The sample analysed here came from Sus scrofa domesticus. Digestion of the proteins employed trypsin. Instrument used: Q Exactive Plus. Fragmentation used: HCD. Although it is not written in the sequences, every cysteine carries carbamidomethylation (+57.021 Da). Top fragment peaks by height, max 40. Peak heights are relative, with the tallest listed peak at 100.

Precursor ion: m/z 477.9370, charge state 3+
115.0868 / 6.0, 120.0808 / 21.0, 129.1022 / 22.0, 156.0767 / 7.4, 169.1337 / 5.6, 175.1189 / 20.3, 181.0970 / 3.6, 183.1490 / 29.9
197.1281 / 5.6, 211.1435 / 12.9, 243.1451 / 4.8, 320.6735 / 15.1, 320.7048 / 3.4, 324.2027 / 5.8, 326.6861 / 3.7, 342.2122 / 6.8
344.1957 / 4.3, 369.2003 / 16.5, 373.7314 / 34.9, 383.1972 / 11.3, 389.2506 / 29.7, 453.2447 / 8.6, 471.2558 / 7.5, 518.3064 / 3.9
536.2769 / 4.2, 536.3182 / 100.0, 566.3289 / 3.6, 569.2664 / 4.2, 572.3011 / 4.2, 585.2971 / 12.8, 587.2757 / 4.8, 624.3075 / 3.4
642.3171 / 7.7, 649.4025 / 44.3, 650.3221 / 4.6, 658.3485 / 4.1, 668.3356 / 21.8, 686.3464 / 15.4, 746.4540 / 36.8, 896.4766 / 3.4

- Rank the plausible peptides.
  {"GGKVEGGTPLFTLR": "99%"}

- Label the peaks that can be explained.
  m/z 120.0808: imm. F
m/z 175.1189: y1
m/z 183.1490: int. PL-CO
m/z 211.1435: int. PL
m/z 243.1451: b3
m/z 324.2027: b4-H2O
m/z 342.2122: b4
m/z 373.7314: y6++
m/z 383.1972: b9-H2O++
m/z 389.2506: y3
m/z 453.2447: b5-H2O
m/z 471.2558: b5
m/z 518.3064: y4-H2O
m/z 536.3182: y4
m/z 585.2971: b7
m/z 649.4025: y5
m/z 658.3485: a8
m/z 668.3356: b8-H2O
m/z 686.3464: b8
m/z 746.4540: y6
m/z 896.4766: b10

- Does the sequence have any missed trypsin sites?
  1; cleavage was missed after K3.

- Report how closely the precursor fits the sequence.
  The mass error is +0.7 ppm, as the calculated m/z is 477.9367.

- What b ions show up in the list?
  b3, b4, b5, b7, b8 and b10.